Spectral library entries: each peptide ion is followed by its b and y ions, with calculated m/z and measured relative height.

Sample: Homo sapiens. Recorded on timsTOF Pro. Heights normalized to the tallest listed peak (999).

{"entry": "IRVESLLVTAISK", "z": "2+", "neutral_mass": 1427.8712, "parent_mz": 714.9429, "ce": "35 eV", "data": [[234.145, 472, "y2"], [347.229, 327, "y3"], [418.266, 618, "y4"], [498.303, 781, "b4"], [519.314, 781, "y5"], [618.382, 454, "y6"], [698.420, 872, "b6"], [811.504, 164, "b7"], [910.572, 999, "b8"], [931.582, 963, "y9"], [1011.620, 708, "b9"], [1082.657, 944, "b10"], [1195.741, 944, "b11"], [1282.773, 836, "b12"]]}

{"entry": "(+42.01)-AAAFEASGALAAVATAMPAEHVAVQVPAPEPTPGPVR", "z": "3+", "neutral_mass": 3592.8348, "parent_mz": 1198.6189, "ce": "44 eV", "data": [[532.240, 266, "b5"], [603.277, 784, "b6"], [818.368, 114, "b9"], [931.452, 999, "b10"], [1024.550, 519, "y20^2"], [1090.070, 531, "y21^2"], [1117.600, 316, "y11"], [1172.595, 658, "b13"], [1211.631, 569, "y24^2"], [1296.684, 430, "y26^2"], [1332.202, 506, "y27^2"], [1388.744, 708, "y28^2"], [1496.290, 670, "y31^2"], [1546.757, 126, "b17"]]}

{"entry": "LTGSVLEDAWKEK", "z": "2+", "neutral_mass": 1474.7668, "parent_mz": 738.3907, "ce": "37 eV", "data": [[276.155, 856, "y2"], [359.193, 324, "b4"], [404.250, 584, "y3"], [458.261, 791, "b5"], [571.345, 311, "b6"], [590.330, 337, "y4"], [661.367, 428, "y5"], [700.388, 480, "b7"], [776.394, 999, "y6"], [815.415, 428, "b8"], [905.436, 960, "y7"], [1018.520, 688, "y8"], [1117.589, 480, "y9"], [1204.621, 143, "y10"], [1261.642, 389, "y11"], [1362.690, 636, "y12"]]}

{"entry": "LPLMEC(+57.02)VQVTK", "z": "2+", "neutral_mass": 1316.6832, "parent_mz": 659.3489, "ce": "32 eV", "data": [[324.228, 999, "b3"], [347.229, 112, "y3"], [455.269, 296, "b4"], [475.287, 469, "y4"], [574.356, 367, "y5"], [584.311, 724, "b5"], [734.387, 306, "y6"], [744.342, 438, "b6"], [843.410, 235, "b7"], [863.429, 734, "y7"], [971.469, 285, "b8"], [994.470, 418, "y8"], [1070.537, 306, "b9"], [1107.554, 418, "y9"], [1204.606, 306, "y10"]]}

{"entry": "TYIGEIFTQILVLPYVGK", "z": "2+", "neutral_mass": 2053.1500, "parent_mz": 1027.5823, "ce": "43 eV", "data": [[204.134, 258, "y2"], [265.118, 406, "b2"], [378.202, 412, "b3"], [435.224, 367, "b4"], [563.319, 999, "y5"], [564.266, 670, "b5"], [676.403, 754, "y6"], [677.350, 309, "b6"], [775.471, 335, "y7"], [824.419, 213, "b7"], [888.555, 677, "y8"], [925.467, 322, "b8"], [1001.639, 728, "y9"], [1053.525, 129, "b9"], [1129.698, 554, "y10"], [1166.609, 503, "b10"], [1230.746, 142, "y11"], [1279.693, 335, "b11"], [1377.814, 445, "y12"], [1378.762, 251, "b12"], [1490.898, 239, "y13"], [1491.846, 148, "b13"], [1676.962, 135, "y15"]]}

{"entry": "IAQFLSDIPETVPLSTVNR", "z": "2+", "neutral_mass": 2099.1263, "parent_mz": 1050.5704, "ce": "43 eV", "data": [[388.230, 403, "y3"], [460.255, 333, "b4"], [489.278, 304, "y4"], [573.340, 53, "b5"], [576.310, 105, "y5"], [660.372, 158, "b6"], [689.394, 53, "y6"], [775.398, 251, "b7"], [786.447, 456, "y7"], [888.483, 345, "b8"], [986.563, 280, "y9"], [1212.658, 999, "y11"], [1314.694, 53, "b12"], [1325.742, 140, "y12"], [1440.769, 111, "y13"], [1527.801, 205, "y14"], [1640.885, 111, "y15"]]}